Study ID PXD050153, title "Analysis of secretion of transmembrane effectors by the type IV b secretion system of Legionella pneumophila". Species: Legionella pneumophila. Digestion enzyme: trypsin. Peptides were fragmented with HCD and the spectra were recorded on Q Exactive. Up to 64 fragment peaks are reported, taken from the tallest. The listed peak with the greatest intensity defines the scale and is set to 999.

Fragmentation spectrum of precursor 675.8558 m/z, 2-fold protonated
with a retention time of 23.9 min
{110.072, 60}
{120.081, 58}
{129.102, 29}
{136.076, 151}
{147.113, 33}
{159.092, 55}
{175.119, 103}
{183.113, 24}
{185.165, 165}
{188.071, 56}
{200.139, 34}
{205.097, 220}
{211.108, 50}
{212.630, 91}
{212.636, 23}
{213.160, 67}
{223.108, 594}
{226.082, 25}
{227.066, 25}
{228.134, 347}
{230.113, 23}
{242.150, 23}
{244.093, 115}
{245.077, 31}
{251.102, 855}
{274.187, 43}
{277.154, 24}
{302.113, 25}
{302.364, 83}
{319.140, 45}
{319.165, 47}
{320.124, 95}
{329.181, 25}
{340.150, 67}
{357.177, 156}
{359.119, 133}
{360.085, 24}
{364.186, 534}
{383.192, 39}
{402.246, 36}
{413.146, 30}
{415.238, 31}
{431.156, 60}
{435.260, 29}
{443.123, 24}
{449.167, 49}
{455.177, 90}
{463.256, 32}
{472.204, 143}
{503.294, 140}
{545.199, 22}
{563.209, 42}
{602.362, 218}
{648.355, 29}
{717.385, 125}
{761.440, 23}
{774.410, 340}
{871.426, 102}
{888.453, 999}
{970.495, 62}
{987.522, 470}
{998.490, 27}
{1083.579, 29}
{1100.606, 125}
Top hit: SYLVNGDVTQVR [99%]
Elemental formula: C58H95N17O20 | Cleavages seen: 10 of 11 | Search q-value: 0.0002 | Source protein: LPS-assembly protein LptD (lptD, Q5ZYR4) | Species: Legionella pneumophila | Neutral mass: 1349.697 Da | Specificity: one end was not made by the enzyme
Explained peaks:
- 136.076: imm. Y
- 175.119: y1
- 185.165: int. LV-CO
- 200.139: int. QV-CO
- 213.160: int. LV
- 223.108: a2
- 228.134: int. QV
- 230.113: int. TQ
- 251.102: b2
- 274.187: y2
- 277.154: int. YL
- 329.181: int. VTQ
- 364.186: b3
- 402.246: y3
- 435.260: a4
- 463.256: b4
- 503.294: y4
- 602.362: y5
- 717.385: y6
- 774.410: y7
- 871.426: y8-NH3
- 888.453: y8
- 970.495: y9-NH3
- 987.522: y9
- 1083.579: y10-NH3
- 1100.606: y10